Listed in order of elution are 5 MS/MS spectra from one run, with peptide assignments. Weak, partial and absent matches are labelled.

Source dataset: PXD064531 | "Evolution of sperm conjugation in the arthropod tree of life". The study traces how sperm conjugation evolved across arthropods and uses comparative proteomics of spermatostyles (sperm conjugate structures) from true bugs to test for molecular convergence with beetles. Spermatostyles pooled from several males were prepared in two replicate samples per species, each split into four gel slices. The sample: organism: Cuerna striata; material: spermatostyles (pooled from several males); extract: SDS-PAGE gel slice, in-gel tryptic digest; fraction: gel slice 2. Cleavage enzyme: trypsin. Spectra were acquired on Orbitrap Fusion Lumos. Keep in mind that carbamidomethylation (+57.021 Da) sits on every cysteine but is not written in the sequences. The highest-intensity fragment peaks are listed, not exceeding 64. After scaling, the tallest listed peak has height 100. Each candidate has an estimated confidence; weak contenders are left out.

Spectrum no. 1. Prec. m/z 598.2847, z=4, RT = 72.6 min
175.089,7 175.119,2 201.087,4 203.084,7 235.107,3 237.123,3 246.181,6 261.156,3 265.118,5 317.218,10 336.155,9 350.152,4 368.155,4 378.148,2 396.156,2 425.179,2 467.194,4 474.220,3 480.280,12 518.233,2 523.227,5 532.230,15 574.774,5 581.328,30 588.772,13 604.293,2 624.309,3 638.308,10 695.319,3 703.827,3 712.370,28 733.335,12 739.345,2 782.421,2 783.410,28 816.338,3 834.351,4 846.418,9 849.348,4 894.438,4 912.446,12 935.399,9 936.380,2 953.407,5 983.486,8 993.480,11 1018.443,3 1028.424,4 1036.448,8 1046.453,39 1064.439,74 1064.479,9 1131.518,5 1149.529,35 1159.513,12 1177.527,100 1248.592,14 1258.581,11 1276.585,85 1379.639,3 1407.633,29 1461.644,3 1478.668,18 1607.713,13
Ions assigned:
246.181,y2+ +VK
317.218,y3+ +A
480.280,y4+ +Y
581.328,y5+ +T
712.370,y6+ +M
783.410,y7+ +A
912.446,y8+ +E
983.486,y9+ +A
368.155,b3+ +TEH
235.107,b4++ +T
849.348,b7+ +QN[Deamidated]H
425.179,b7++
936.380,b8+ +S
1064.439,b9+ +Q
1177.527,b10+ +I
1276.585,b11+ +V
1407.633,b12+ +M
1478.668,b13+ +A
1607.713,b14+ +E
894.438,y8-H2O+
1159.513,b10-H2O+
1258.581,b11-H2O+
695.319,b12-H2O++
1461.644,b13-NH3+
1036.448,a9+
1149.529,a10+
1248.592,a11+
1379.639,a12+
175.089,MA-CO internal
201.087,AE internal
203.084,MA internal
237.123,TY-CO internal
265.118,TY internal
336.155,TYA internal
378.148,MTY-H2O internal
396.156,MTY internal
467.194,AMTY internal
Leading candidate: TEHTQN[Deamidated]HSQIVMAEAMTYAVK
Match probability: 80%
Also possible: TEHTQ[Deamidated]NHSQIVMAEAMTYAVK, 15%
These differ only in where the modification sits.

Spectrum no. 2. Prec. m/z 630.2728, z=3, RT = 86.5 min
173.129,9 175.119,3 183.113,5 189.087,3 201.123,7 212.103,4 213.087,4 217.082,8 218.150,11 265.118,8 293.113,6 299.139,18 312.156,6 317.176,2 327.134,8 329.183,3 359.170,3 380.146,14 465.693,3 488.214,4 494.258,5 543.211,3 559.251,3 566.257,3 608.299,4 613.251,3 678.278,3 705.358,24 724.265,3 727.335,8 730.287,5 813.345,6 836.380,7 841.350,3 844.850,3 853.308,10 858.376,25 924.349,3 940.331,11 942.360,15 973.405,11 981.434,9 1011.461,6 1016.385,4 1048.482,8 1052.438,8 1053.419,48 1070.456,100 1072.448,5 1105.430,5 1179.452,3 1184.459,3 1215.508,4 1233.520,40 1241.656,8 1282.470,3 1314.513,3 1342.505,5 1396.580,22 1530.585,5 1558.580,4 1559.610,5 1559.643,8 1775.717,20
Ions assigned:
218.150,y2+ +AK
494.258,y4+ +FE
608.299,y5+ +N
705.358,y6+ +P
973.405,y8+ +D[Cation:Na]M
1070.456,y9+ +P
1233.520,y10+ +Y
1396.580,y11+ +Y
1559.643,y12+ +Y
844.850,y13++ +E
1775.717,y14+ +S
201.123,b2+ +LS
1053.419,b8+
1184.459,b9+ +M
329.183,y3-H2O+
1052.438,y9-H2O+
1215.508,y10-H2O+
183.113,b2-H2O+
312.156,b3-H2O+
173.129,a2+
189.087,SE-CO internal
212.103,PN internal
217.082,SE internal
265.118,EY-CO internal
293.113,EY internal
299.139,YY-CO internal
327.134,YY internal
359.170,PNF internal
380.146,SEY internal
488.214,PNFE internal
543.211,SEYY internal
559.251,PNFEA internal
Leading candidate: LSEYYYPDMPNFEAK plus a sodium ion in place of a proton (+21.982 Da), site not determined
Match probability: 90%

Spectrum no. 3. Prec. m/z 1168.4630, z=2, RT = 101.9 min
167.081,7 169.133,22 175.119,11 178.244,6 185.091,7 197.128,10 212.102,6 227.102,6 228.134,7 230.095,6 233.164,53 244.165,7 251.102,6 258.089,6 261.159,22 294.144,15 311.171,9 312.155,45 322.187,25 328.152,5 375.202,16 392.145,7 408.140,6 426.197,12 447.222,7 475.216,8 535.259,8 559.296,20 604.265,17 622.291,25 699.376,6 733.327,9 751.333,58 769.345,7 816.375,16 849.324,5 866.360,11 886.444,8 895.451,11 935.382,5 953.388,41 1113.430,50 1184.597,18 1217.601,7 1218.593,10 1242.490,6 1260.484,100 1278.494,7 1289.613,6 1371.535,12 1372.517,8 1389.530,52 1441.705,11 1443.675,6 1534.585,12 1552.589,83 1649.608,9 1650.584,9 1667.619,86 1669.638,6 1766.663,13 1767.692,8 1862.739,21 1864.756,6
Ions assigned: nothing assigned
Leading candidate: no peptide assigned

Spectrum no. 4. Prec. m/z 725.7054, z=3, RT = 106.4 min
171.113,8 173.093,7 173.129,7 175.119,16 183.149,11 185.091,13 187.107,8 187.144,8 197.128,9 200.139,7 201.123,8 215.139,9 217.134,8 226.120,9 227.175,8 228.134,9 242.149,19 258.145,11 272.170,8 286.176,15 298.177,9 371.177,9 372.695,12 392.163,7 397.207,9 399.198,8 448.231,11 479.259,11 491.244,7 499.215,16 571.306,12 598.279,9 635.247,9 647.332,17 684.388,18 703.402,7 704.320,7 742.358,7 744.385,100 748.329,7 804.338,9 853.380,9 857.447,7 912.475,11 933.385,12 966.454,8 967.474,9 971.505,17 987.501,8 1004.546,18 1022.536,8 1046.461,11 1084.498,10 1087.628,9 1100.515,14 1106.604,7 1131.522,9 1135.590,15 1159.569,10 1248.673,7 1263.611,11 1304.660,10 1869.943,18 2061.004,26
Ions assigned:
647.332,y6+
744.385,y7+ +P
372.695,y7++
971.505,y9+ +NL
1263.611,y11+ +YE
571.306,b6+
684.388,b7+ +L
912.475,b9+ +PM
258.145,a3+
286.176,TAL internal
298.177,LPS internal
392.163,PMY internal
598.279,PSENAV internal
635.247,PMYEN internal
748.329,PMYENL internal
Leading candidate: AN[Deamidated]VTALLPMYENLPSENAVK
Match probability: 85%
Cleavages seen: 6 of 19

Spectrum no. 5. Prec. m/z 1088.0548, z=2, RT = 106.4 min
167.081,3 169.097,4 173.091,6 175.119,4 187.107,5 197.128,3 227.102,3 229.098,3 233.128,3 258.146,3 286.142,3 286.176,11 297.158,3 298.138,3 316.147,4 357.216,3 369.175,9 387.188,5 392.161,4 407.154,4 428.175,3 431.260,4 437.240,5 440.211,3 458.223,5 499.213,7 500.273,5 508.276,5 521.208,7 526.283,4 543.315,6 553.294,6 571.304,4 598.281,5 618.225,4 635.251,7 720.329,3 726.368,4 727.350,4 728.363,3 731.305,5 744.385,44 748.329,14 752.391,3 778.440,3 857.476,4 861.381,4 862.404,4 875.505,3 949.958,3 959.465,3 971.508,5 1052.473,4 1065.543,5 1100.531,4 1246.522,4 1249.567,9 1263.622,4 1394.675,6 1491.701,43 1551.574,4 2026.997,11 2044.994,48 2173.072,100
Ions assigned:
431.260,y4+
744.385,y7+ +PSE
857.476,y8+ +L
971.508,y9+ +N
1263.622,y11+ +YE
1394.675,y12+ +M
1491.701,y13+ +P
286.142,b3+ +AN[Deamidated]V
387.188,b4+ +T
458.223,b5+ +A
571.304,b6+ +L
726.368,y7-H2O+
727.350,y7-NH3+
369.175,b4-H2O+
440.211,b5-H2O+
553.294,b6-H2O+
258.146,a3+
543.315,a6+
286.176,TAL internal
298.138,N[Deamidated]VT-H2O internal
316.147,N[Deamidated]VT internal
392.161,PMY internal
407.154,YEN internal
428.175,PSEN internal
499.213,PSENA internal
521.208,PMYE internal
598.281,PSENAV internal
635.251,PMYEN internal
748.329,PMYENL internal
Leading candidate: AN[Deamidated]VTALLPMYENLPSENAVK
Match probability: 98%
Cleavages seen: 11 of 19